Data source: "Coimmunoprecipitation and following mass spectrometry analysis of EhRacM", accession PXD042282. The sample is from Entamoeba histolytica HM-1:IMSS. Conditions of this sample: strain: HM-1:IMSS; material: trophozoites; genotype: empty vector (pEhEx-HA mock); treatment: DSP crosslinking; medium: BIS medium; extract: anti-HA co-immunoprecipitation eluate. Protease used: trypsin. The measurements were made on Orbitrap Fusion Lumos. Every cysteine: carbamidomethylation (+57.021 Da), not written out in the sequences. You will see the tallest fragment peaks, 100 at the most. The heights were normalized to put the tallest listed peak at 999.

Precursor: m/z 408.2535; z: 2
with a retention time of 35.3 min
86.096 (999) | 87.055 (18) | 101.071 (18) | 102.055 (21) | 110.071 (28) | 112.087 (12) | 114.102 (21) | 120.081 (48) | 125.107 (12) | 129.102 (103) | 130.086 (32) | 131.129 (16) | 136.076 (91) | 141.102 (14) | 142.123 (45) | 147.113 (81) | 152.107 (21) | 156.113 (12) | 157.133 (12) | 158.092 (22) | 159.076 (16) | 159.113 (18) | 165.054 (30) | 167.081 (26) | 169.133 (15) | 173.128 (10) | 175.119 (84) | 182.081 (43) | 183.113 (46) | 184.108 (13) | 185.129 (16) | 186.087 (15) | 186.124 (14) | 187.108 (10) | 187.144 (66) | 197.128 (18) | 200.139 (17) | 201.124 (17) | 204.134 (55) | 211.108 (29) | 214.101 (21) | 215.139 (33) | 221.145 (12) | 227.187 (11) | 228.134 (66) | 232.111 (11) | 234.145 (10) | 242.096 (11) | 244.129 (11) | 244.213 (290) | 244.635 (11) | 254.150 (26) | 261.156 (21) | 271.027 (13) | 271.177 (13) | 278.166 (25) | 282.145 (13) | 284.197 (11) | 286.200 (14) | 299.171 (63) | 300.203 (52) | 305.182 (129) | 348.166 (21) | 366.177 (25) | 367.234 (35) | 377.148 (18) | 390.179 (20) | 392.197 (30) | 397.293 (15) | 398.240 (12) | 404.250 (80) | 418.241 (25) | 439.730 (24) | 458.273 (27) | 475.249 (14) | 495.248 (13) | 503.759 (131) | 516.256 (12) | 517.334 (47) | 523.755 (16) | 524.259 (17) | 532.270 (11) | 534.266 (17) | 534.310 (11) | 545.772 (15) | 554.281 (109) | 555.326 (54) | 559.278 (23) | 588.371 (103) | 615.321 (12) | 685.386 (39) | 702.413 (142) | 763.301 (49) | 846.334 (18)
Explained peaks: y1 (147.113), y2 (204.134), y3 (305.182), y4 (404.250), y5 (517.334), y6 (588.371), y7 (702.413), b2 (228.134), b3 (299.171), y1-H2O (129.102), y1-NH3 (130.086), y2-H2O (186.124), y2-NH3 (187.108), y7-NH3 (685.386), b2-NH3 (211.108), b3-NH3 (282.145), a2 (200.139), a3 (271.177), int(AL-CO) (157.133), int(NA-CO) (158.092), int(TG) (159.076), int(VT-CO) (173.128), int(VT-H2O) (183.113), int(AL) (185.129), int(NA) (186.087), int(VT) (201.124), int(ALV) (284.197), int(NALV) (398.240), immonium L/I (86.096), immonium N (87.055)
Candidate: INALVTGK
Estimated confidence: 99%
Other candidates: n/a
Molecular formula: C36H66N10O11
Monoisotopic mass: 814.4913 Da
Error: +1.5 ppm
Backbone bonds with an ion: 7 of 7
Taxon: Entamoeba histolytica
Residues whose order the peaks leave open: none